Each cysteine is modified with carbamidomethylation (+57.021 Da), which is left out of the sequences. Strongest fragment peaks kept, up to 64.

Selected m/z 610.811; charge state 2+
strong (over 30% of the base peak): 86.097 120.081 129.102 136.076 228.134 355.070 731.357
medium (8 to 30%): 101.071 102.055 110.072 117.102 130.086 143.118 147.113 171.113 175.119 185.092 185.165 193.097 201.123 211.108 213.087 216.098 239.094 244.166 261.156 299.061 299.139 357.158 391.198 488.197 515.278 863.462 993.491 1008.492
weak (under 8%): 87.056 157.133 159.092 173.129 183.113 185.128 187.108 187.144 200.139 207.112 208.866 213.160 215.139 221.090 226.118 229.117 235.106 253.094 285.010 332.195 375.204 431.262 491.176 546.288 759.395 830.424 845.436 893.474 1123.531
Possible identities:
- VQYVPCVMPK: 99%
Matched intensity: 37%
Backbone bonds with an ion: 6 of 9
Protein: WAP domain-containing protein (pdam_00018696, A0A3M6UJ29)
Location: 116-125
Observed mass: 1219.607 Da
Marked peaks: y1 = 147.113 | y2 = 244.166 | y3 = 375.204 | y6 = 731.357 | y7 = 830.424 | y8 = 993.491 | b2 = 228.134 | b3 = 391.198 | y1-H2O = 129.102 | y1-NH3 = 130.086 | b2-NH3 = 211.108 | a2 = 200.139 | int VPC = 357.158 | int PCVM = 488.197 | imm(Q) = 101.071 | imm(Y) = 136.076

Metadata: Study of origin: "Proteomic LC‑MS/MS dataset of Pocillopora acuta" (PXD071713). organism=Pocillopora acuta. Conditions of this sample: material: whole larvae (pool of 10); time: stage 4 settler. Digestion: trypsin. Recorded with HCD fragmentation (instrument: Q Exactive HF).